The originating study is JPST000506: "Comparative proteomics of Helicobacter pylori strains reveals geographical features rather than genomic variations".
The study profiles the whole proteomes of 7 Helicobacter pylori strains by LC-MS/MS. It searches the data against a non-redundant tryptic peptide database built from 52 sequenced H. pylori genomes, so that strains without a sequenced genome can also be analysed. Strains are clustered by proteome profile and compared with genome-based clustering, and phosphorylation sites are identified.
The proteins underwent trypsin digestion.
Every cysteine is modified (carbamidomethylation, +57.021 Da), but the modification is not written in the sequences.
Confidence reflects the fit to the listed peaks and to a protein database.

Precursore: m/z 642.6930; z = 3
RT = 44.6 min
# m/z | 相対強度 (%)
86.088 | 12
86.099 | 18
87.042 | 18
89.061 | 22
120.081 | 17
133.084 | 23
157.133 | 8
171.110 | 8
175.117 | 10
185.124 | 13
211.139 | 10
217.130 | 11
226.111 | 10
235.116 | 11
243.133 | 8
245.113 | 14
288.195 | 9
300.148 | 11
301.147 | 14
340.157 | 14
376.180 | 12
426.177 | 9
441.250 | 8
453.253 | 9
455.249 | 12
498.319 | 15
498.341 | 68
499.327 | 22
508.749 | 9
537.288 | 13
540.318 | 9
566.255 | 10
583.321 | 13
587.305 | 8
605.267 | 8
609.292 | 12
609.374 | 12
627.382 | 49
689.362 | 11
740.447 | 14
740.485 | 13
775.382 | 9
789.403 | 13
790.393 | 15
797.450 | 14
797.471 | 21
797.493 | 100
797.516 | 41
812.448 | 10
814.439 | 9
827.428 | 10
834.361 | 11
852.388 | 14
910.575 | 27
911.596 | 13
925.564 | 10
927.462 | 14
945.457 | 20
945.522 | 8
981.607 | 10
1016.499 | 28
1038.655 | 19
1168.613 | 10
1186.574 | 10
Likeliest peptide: AHYKKECVLDPLILAR (prob. 60%); else none of these (prob. 40%)
Precursor neutral mass: 1925.057 Da
Peaks accounted for:
- y1, 175.12
- y7, 797.49
- y8, 910.58
- b8, 1016.50
- b8++, 508.75
- immonium L/I, 86.10